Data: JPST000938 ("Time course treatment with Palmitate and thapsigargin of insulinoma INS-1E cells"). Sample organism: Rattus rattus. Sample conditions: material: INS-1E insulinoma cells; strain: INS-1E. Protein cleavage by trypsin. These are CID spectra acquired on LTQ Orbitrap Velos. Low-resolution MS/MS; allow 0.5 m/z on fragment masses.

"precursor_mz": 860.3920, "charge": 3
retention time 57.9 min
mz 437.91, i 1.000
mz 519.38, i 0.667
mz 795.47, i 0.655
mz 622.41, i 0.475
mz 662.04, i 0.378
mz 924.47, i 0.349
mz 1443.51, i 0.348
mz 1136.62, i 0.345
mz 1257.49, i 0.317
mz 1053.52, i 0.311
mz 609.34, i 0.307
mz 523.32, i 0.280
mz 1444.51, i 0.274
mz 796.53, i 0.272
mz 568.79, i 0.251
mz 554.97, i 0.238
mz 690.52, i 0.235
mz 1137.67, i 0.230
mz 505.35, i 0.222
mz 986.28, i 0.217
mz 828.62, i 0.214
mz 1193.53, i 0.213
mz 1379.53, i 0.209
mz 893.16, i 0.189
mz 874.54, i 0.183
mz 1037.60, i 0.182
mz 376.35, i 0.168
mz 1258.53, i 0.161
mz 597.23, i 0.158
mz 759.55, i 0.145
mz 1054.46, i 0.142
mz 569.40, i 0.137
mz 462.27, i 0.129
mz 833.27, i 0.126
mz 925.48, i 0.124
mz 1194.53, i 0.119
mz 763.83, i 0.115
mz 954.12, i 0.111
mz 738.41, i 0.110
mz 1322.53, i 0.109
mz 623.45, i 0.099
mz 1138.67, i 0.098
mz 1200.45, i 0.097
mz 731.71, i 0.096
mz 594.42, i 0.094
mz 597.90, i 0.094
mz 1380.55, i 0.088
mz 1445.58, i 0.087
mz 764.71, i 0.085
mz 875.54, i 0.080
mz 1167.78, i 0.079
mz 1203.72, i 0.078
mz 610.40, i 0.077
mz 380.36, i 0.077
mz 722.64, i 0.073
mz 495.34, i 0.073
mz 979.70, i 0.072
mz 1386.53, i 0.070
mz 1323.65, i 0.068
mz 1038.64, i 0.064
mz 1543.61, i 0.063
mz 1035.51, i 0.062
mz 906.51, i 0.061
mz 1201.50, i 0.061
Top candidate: [iTRAQ8plex]-FVHWYVGEGM[Oxidation]EEGEFSEAR
Confidence: high, 90%
Other contenders: none found
Modified residues: an iTRAQ 8-plex tag on the N-terminus and oxidation on M10 | Mass error: -7.7 ppm | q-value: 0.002 | Neutral mass: 2578.154 Da | Order not shown by the fragments: F1-W4, S16-E17, A18-R19
Identified fragments:
m/z 462.27: y4
m/z 609.34: y5 +F
m/z 738.41: y6 +E
m/z 795.47: y7 +G
m/z 924.47: y8 +E
m/z 1053.52: y9 +E
m/z 1200.45: y10 +M[Oxidation]
m/z 1257.49: y11 +G
m/z 1386.53: y12 +E
m/z 1443.51: y13 +G
m/z 722.64: y13++
m/z 874.54: b4
m/z 437.91: b4++
m/z 1037.60: b5 +Y
m/z 519.38: b5++
m/z 1136.62: b6 +V
m/z 568.79: b6++
m/z 1193.53: b7 +G
m/z 662.04: b8++ +E
m/z 690.52: b9++ +G
m/z 763.83: b10++ +M[Oxidation]
m/z 828.62: b11++ +E
m/z 893.16: b12++ +E
m/z 986.28: b14++ +GE
m/z 1167.78: b17++ +FSE
m/z 906.51: y8-H2O
m/z 1035.51: y9-H2O
m/z 523.32: a2
m/z 610.40: y5 M+1
m/z 796.53: y7 M+1
m/z 875.54: b4 M+1
m/z 925.48: y8 M+1
m/z 1038.64: b5 M+1
m/z 1054.46: y9 M+1
m/z 1137.67: b6 M+1
m/z 1194.53: b7 M+1
m/z 1201.50: y10 M+1
m/z 1258.53: y11 M+1
m/z 1444.51: y13 M+1